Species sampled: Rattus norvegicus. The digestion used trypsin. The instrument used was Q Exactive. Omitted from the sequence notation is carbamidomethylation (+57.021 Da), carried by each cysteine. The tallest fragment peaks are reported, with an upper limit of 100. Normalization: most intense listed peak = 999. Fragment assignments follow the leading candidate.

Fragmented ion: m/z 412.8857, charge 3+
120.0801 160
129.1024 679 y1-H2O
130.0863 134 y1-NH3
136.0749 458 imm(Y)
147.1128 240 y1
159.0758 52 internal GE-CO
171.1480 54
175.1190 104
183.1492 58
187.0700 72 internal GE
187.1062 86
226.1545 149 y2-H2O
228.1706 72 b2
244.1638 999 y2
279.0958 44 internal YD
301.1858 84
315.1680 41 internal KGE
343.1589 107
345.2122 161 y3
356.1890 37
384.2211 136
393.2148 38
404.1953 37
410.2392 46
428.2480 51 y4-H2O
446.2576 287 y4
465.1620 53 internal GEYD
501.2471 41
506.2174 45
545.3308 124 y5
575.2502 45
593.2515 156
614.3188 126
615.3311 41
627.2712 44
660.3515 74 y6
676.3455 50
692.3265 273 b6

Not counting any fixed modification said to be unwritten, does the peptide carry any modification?
Modifications to report: none.

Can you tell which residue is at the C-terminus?
Lysine, written K.

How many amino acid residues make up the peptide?
11 residues long.

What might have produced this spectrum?
1) VKGEYDVTTPK	firm, 99%

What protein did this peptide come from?
AHNAK nucleoprotein (Ahnak, A0ABK0LFP9), residues 743 to 753.

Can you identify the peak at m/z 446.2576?
The m/z 446.2576 peak is y4, meaning the last 4 residues (TTPK), charge 1+.

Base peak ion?
The ion at m/z 244.1638 is y2, corresponding to the last 2 residues (PK), charge 1+.

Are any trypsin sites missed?
The chain stayed uncut after K2, which makes 1.